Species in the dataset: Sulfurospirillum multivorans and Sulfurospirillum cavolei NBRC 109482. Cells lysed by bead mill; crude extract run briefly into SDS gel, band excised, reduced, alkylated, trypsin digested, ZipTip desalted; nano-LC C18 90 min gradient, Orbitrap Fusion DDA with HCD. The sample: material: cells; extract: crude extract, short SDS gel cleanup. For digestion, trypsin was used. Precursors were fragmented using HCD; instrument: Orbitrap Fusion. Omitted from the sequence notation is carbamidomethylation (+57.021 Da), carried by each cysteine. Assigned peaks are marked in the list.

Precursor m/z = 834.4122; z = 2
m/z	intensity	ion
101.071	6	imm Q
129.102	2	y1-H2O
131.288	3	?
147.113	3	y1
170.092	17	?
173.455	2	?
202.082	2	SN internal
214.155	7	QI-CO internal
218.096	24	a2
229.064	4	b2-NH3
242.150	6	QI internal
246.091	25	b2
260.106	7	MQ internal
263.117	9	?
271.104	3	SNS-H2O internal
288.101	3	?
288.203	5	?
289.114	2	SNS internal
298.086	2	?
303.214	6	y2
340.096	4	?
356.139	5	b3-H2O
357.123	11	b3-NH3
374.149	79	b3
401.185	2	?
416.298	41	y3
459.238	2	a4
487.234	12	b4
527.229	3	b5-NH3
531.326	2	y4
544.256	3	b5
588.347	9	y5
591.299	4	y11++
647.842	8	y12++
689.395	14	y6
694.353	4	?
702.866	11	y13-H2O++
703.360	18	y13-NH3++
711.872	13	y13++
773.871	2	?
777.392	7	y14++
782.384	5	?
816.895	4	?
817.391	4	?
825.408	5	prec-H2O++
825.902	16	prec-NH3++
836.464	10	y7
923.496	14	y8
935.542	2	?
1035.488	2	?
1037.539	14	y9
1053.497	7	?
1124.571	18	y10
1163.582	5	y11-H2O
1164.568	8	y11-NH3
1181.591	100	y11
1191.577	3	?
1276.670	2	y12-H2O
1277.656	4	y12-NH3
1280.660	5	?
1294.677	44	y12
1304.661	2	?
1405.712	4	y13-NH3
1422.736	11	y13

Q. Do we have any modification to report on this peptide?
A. No modifications to list.

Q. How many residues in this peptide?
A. Peptide length = 15 residues.

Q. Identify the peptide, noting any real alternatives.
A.
#1 NMQIGSNSFTGDIRK - confident, 99%

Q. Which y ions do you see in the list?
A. y1, y2, y3, y4, y5, y6, y7, y8, y9, y10, y11, y12, y13 and y14.

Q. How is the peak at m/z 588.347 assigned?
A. The m/z 588.347 peak is y5, meaning the last 5 residues (GDIRK), charge 1+.